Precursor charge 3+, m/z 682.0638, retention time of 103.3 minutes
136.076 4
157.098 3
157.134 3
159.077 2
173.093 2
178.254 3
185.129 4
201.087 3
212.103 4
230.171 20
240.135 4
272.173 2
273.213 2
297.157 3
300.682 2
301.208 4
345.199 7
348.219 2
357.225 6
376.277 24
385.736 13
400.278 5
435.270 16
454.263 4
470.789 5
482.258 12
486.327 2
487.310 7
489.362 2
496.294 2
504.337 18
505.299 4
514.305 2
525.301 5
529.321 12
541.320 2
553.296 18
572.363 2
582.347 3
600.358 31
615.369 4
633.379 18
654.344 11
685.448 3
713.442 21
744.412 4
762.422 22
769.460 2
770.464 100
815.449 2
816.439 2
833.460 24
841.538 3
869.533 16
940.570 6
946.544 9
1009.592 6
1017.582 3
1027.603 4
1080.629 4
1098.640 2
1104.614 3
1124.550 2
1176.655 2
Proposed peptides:
1. (tmt)-AVEALGVASALAEEQK(tmt): 99%
Elemental formula: C84[13C]8H156N20[15N]2O29 | Calculated mass: 2043.1618 Da | Precursor mass error: +3.8 ppm | Matched intensity: 75% | Cleavages seen: 15 of 15 | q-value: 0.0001 | Source protein: Methylated-DNA--protein-cysteine methyltransferase (Dhaf_1333, B8G271) | Protein's organism: Desulfitobacterium hafniense | Measured neutral mass: 2043.170 Da
Peak labels: y1 at 376.277, y2 at 504.337, y3 at 633.379, y4 at 762.422, y5 at 833.460, y6 at 946.544, y7 at 1017.582, y8 at 1104.614, b1 at 301.208, b2 at 400.278, b3 at 529.321, b4 at 600.358, b5 at 713.442, b6 at 770.464, b7 at 869.533, b8 at 940.570, b9 at 1027.603, b10 at 1098.640, y2-H2O at 486.327, y2-NH3 at 487.310, y3-H2O at 615.369, y4-H2O at 744.412, y5-H2O at 815.449, y5-NH3 at 816.439, b4-H2O at 582.347, b9-H2O at 1009.592, b10-H2O at 1080.629, a1 at 273.213, a4 at 572.363, a5 at 685.448, a7 at 841.538, internal GV at 157.098, internal AL-CO at 157.134, internal AS at 159.077, internal EA-CO at 173.093, internal AL at 185.129, internal EA at 201.087, cleaved tag at 230.171

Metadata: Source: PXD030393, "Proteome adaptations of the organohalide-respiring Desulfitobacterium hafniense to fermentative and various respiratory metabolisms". The sample comes from Desulfitobacterium hafniense DCB-2. Conditions of this sample: strain: DCB-2; material: cells; extract: OFF-Gel peptide fraction; fraction: 01. Proteins were proteolysed with trypsin. The peptide ions were fragmented by HCD; the mass spectrometer was Orbitrap Fusion Lumos.